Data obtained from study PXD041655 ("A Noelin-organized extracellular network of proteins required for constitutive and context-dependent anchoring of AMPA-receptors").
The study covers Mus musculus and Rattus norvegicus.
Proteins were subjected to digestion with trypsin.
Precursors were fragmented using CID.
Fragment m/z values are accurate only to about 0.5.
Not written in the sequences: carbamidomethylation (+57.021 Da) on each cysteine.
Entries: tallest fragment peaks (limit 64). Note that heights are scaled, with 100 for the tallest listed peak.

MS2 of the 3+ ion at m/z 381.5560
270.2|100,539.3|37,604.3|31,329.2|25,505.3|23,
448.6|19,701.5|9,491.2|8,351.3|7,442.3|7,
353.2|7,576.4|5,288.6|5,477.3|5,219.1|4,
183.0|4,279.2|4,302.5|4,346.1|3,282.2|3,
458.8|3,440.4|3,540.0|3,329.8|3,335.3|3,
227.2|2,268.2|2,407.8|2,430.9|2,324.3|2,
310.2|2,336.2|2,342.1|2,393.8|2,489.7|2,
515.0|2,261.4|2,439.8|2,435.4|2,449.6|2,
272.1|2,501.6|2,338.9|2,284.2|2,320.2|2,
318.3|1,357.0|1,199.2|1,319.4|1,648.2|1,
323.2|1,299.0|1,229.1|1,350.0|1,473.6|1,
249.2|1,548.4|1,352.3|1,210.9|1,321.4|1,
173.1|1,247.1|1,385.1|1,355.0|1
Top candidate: LLDYVPIGPR
Confidence: 99%
Modifications: none | Molecular formula: C54H87N13O14 | Theoretical neutral mass: 1141.6495 Da | Intensity explained: 64% | Cleavages seen: 5 of 9 | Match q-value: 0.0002 | Neutral mass: 1141.646 Da | Residues the ladder does not order: D3-Y4, G8-R10
Fragment ions: {"b2": 227.2, "y5^2": 270.2, "y3": 329.2, "b6^2": 351.3, "y4": 442.3, "y8^2": 458.8, "b4": 505.3, "y5": 539.3, "b5": 604.3, "b6": 701.5}